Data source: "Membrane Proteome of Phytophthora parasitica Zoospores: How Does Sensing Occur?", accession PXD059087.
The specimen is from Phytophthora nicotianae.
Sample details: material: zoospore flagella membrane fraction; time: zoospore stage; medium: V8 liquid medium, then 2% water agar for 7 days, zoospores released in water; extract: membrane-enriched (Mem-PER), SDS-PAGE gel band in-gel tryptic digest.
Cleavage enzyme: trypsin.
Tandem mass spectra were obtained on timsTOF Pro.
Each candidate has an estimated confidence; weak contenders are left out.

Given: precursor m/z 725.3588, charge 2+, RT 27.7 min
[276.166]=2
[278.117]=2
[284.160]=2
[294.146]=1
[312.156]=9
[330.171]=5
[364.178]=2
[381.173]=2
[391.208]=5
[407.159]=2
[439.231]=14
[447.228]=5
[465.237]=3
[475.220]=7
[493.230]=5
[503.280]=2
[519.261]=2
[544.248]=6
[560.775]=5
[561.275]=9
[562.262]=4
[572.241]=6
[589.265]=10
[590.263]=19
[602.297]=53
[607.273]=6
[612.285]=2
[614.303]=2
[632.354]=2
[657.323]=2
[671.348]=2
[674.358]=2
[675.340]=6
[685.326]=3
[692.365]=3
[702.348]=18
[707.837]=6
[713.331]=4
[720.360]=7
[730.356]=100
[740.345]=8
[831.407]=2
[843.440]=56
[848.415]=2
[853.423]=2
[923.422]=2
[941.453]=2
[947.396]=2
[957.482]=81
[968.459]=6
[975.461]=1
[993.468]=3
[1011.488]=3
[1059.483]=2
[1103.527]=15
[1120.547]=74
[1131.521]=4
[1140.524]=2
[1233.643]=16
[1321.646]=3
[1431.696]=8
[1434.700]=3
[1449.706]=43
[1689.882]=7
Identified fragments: {"276.166": "y2+ +TR", "439.231": "y3+ +Y", "602.297": "y4+ +Y", "730.356": "y5+ +Q", "843.440": "y6+ +I", "957.482": "y7+ +N", "1120.547": "y8+ +Y", "560.775": "y8++", "1233.643": "y9+ +I", "330.171": "b3+ +ESI", "493.230": "b4+ +Y", "607.273": "b5+ +N", "720.360": "b6+ +I", "848.415": "b7+ +Q", "1011.488": "b8+ +Y", "713.331": "y5-NH3+", "1103.527": "y8-NH3+", "312.156": "b3-H2O+", "475.220": "b4-H2O+", "589.265": "b5-H2O+", "702.348": "b6-H2O+", "993.468": "b8-H2O+", "465.237": "a4+", "692.365": "a6+", "1449.706": "parent+", "278.117": "YN internal", "519.261": "YNIQ internal"}
Proposed sequence: ESIYNIQYYTR, 99%
Elemental formula: C66H96N16O21; Theoretical neutral mass: 1448.6936 Da; Error: +6.5 ppm; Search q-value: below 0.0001; Neutral mass: 1448.703 Da